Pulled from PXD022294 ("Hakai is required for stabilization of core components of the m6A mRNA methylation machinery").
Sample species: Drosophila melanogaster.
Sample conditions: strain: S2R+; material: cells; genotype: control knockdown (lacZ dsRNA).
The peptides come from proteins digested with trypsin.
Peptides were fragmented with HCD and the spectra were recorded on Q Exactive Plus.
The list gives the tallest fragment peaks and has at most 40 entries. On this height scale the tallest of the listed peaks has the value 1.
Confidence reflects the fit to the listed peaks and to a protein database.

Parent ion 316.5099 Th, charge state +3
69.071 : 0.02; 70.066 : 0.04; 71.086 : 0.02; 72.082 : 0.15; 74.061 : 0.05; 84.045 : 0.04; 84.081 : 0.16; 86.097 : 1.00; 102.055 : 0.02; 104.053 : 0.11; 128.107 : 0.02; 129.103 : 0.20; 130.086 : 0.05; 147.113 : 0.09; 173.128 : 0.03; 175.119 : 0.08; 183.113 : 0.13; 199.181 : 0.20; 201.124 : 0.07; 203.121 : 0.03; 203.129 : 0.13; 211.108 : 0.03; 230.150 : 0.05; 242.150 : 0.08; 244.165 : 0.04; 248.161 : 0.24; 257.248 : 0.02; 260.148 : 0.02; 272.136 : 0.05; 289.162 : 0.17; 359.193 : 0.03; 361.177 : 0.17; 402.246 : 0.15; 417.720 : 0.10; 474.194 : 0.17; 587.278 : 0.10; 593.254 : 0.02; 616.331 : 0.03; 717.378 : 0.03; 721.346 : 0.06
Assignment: LISDRDTK
Posterior probability: 98%
Competing matches: nothing close
Modifications: none | Monoisotopic mass: 946.5084 Da | Backbone bonds with an ion: 5 of 7 | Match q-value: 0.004 | From protein: Protein mini spindles (msps, Q9VEZ3) | Observed mass: 946.508 Da
Peak annotations:
- 74.061: y1^2
- 84.081: imm(K-NH3)
- 86.097: imm(L/I)
- 129.103: y1-H2O
- 130.086: y1-NH3
- 147.113: y1
- 173.128: internal-IS-CO
- 183.113: internal-IS-H2O
- 199.181: a2
- 201.124: internal-IS
- 230.150: y2-H2O
- 248.161: y2
- 260.148: y4^2
- 272.136: internal-DR
- 361.177: y6^2
- 417.720: y7^2
- 474.194: internal-SDRD
- 721.346: y6